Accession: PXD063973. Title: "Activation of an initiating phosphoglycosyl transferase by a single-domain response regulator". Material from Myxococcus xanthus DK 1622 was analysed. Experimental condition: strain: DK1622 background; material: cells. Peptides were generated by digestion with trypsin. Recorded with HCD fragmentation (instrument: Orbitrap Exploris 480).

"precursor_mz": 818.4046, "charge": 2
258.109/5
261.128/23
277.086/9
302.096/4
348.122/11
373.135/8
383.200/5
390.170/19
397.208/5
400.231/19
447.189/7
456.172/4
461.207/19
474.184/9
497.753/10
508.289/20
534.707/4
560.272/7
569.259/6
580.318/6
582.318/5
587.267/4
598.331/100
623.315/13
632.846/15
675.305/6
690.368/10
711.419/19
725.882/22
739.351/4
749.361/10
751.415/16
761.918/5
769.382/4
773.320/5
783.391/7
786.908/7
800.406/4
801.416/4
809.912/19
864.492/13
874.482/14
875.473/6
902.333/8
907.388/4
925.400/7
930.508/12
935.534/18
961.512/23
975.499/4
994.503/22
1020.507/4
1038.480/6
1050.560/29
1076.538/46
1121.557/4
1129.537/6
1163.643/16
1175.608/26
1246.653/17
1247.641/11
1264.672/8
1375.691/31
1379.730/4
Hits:
* LM[+15.9949]EAVDSYIPTPQR (secure, 99%)
Molecular formula: C71H114N18O24S; Calculated mass: 1634.7974 Da; Precursor mass error: -1.7 ppm; Matched intensity: 52%; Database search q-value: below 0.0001; Residues the ladder does not order: L1-M2, P10-T11, P12-R14
Peaks accounted for: y3 at 400.23 | y5 at 598.33 | y6 at 711.42 | y7 at 874.48 | y8 at 961.51 | y9 at 1076.54 | y10 at 1175.61 | y11 at 1246.65 | y12 at 1375.69 | b2 at 261.13 | b3 at 390.17 | b4 at 461.21 | b5 at 560.27 | b6 at 675.31 | b8 at 925.40 | b9 at 1038.48 | y3-NH3 at 383.20 | y5-H2O at 580.32 | b4-CH4SO at 397.21 | b8-H2O at 907.39 | internal M[+15.9949]E at 277.09 | internal M[+15.9949]EA at 348.12 | internal M[+15.9949]EAV at 447.19